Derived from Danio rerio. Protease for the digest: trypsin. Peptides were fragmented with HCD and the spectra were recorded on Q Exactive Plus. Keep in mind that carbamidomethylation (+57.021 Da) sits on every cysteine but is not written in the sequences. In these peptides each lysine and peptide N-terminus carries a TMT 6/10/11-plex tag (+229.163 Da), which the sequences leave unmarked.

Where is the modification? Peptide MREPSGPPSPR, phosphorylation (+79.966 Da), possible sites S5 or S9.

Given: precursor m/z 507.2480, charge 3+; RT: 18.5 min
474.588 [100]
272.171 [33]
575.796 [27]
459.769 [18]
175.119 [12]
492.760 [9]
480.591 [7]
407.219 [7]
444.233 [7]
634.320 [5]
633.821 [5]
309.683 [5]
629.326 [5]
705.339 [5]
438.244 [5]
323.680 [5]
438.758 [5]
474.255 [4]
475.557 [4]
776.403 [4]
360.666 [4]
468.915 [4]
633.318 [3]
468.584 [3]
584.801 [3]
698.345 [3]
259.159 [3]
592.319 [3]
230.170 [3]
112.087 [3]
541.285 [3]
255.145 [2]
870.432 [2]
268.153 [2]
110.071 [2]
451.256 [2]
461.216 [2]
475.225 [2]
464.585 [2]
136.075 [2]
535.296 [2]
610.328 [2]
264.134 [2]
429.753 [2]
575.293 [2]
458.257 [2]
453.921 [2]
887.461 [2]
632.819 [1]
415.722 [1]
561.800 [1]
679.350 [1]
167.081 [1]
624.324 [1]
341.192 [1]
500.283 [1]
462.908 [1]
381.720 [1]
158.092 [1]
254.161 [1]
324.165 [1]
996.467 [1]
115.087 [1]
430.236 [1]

The modification is assigned to S9: MREPSGPPS[+79.9663]PR. The site that agrees with b6++ at 444.233, b7++ at 492.760 and b8++ at 541.285 is S9 and not S5.

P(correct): 0.99
Peak annotations: 112.09: R-NH3 immonium; 158.09: y1-NH3; 175.12: y1; 230.17: cleaved tag; 254.16: y2-H2O; 255.15: y2-NH3; 259.16: b2++; 268.15: y5-H3PO4++; 272.17: y2; 323.68: b3++; 341.19: y3-H3PO4; 415.72: b5++; 438.24: y4-H3PO4; 444.23: b6++; 474.59: prec-H3PO4+++; 492.76: b7++; 500.28: b2-NH3; 535.30: y5-H3PO4; 541.29: b8++; 575.80: b9-H3PO4++; 592.32: y6-H3PO4; 624.32: b10-H3PO4++; 629.33: b3-NH3; 679.35: y7-H3PO4; 776.40: y8-H3PO4; 870.43: b6-NH3; 887.46: b6